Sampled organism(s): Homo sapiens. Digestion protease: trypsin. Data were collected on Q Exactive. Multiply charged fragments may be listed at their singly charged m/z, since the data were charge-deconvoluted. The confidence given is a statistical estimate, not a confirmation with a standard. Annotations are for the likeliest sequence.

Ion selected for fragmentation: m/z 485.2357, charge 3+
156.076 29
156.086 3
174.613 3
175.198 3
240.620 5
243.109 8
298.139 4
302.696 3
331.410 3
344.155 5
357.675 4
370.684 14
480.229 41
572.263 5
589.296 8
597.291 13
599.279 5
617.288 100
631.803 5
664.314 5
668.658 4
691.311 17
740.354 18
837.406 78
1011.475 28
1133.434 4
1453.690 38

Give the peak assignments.
156.076 = y1 +H, 243.109 = y2 +S, 344.155 = y3 +T, 572.263 = y5 +EV, 740.354 = y7 +PA, 370.684 = y7 2+, 837.406 = y8 +P, 480.229 = b4, 240.620 = b4 2+, 617.288 = b5 +H, 357.675 = b6 2+ +P, 1011.475 = b9 +PAE, 599.279 = b5-H2O, 597.291 = b11-H2O 2+, 589.296 = a5, 1453.690 = precursor, 298.139 = int(PAE)

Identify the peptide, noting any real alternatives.
* HRADHPPAEVTSH, probability 0.99